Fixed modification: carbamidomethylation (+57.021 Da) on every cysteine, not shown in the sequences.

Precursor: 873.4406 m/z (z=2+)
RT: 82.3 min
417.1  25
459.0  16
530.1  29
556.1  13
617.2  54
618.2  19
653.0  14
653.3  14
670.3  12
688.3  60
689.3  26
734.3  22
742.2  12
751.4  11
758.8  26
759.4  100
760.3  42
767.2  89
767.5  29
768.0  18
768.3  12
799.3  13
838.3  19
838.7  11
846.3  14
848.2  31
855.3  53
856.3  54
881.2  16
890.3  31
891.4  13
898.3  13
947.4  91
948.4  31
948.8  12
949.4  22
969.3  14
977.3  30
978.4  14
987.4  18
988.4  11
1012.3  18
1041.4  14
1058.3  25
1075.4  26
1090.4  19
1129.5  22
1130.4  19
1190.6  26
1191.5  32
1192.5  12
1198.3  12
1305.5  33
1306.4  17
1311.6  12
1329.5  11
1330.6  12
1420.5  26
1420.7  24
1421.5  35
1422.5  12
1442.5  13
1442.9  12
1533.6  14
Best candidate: VLLDDDQGMAASLIER
Estimated confidence: 0.50
Lower-ranked matches: VLLDDDQGMAASLLER (prob. 0.50)
Mass alone cannot separate the I and L versions.
Neutral mass: 1744.867 Da
Peaks accounted for (first sequence):
* 417.1 = y3
* 530.1 = y4
* 556.1 = b5
* 617.2 = y5
* 618.2 = y5 isotope
* 653.3 = y12^2+ or b6-H2O
* 670.3 = y6-H2O
* 688.3 = y6
* 689.3 = y6 isotope
* 759.4 = y7
* 760.3 = y7 isotope
* 767.2 = y14^2+
* 799.3 = b7
* 838.3 = b8-H2O
* 856.3 = b8
* 890.3 = y8
* 891.4 = y8 isotope
* 947.4 = y9
* 948.4 = y9 isotope
* 969.3 = b9-H2O
* 987.4 = b9
* 988.4 = b9 isotope
* 1041.4 = b10-NH3
* 1058.3 = b10
* 1075.4 = y10
* 1129.5 = b11
* 1130.4 = b11 isotope
* 1190.6 = y11
* 1198.3 = b12-H2O
* 1305.5 = y12
* 1306.4 = y12 isotope
* 1311.6 = b13-H2O
* 1329.5 = b13
* 1420.5 = y13
* 1442.5 = b14
* 1533.6 = y14

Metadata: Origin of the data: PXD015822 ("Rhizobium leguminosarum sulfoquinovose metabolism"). Material from Rhizobium cf. leguminosarum was analysed. Sample conditions: material: whole cell lysate; treatment: sulfoquinovose. Cleavage enzyme: trypsin. Instrument: LTQ Orbitrap Elite; fragmentation: CID. MS2 resolution: low (0.5 m/z tolerance).